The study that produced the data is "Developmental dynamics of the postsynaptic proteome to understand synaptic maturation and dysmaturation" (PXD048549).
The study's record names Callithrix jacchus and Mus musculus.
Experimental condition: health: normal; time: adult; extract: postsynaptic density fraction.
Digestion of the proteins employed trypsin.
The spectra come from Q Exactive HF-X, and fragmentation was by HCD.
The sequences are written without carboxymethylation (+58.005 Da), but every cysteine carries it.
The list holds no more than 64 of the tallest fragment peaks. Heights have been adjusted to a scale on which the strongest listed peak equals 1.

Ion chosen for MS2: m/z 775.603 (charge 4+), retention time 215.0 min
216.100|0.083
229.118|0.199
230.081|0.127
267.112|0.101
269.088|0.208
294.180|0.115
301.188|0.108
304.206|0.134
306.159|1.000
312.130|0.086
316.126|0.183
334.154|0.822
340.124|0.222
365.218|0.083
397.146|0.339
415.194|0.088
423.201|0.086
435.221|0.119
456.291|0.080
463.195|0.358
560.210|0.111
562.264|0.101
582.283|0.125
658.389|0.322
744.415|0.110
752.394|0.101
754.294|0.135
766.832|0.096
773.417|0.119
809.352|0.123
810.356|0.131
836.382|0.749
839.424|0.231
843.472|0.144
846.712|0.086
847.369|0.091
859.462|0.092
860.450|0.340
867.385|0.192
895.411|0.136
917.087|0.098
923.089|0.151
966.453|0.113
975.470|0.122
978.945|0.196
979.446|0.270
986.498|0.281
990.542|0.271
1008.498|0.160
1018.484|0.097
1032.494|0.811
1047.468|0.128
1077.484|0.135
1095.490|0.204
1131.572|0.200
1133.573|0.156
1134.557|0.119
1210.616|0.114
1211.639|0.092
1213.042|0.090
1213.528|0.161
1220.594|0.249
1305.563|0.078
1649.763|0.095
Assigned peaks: 658.389 -> y(5); 773.417 -> y(6) +D; 860.450 -> y(7) +S; 975.470 -> y(8) +D; 1032.494 -> y(9) +G; 1131.572 -> y(10) +V; 1649.763 -> y(15); 978.945 -> y(18)++ +GID[Cation:Na]; 1047.468 -> y(19)++ +H; 1213.042 -> y(22)++ +SDE; 846.712 -> y(23)+++ +I; 334.154 -> b(2) +FW; 463.195 -> b(3) +E; 562.264 -> b(4) +V; 306.159 -> a(2); 415.194 -> int WEV; 979.446 -> y(18)++ M+1
Candidates:
#1 FWEVISDEHGIDPSGNYVGDSDLQLER with a sodium ion in place of a proton (+21.982 Da) (unlocalised) (90%)